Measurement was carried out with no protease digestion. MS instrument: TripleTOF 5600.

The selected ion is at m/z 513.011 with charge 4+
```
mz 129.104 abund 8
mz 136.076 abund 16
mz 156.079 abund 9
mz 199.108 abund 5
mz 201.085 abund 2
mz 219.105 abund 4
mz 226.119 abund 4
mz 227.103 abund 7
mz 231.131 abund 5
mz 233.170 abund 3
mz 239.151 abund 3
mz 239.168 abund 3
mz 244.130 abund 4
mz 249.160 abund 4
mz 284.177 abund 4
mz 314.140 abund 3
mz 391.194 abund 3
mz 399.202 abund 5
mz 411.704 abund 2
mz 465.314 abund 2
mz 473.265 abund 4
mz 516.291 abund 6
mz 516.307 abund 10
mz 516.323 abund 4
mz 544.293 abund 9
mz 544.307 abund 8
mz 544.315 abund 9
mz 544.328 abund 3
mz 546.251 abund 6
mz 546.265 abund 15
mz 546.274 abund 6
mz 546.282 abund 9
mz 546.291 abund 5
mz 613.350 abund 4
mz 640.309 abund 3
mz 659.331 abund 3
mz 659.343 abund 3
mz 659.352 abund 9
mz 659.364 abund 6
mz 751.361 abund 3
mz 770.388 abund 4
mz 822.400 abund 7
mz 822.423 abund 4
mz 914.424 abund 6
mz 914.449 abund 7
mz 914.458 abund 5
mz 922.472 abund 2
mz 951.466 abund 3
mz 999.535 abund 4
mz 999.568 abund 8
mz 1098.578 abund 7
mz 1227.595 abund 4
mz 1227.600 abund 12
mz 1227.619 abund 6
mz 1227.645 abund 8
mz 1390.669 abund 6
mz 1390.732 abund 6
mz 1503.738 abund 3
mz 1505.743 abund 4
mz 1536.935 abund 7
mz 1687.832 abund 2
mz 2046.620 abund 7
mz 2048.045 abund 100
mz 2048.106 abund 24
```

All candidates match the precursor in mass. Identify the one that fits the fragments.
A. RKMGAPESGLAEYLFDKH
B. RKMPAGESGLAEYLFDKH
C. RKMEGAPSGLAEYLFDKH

A; RKMGAPESGLAEYLFDKH. Matched b and y ion counts: 18 for A, 15 for B and 15 for C.

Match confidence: firm
Assignments: 156.079 -> y1+, 284.177 -> y2+, 399.202 -> y3+, 546.265 -> y4+, 659.352 -> y5+, 822.423 -> y6+, 411.704 -> y6++, 951.466 -> y7+, 640.309 -> y11++, 1505.743 -> y13+, 473.265 -> b4+, 544.307 -> b5+, 770.388 -> b7+, 914.449 -> b9+, 1098.578 -> b11+, 1227.619 -> b12+, 1390.669 -> b13+, 1503.738 -> b14+, 516.307 -> a5+, 226.119 -> internal-GAP, 136.076 -> imm(Y)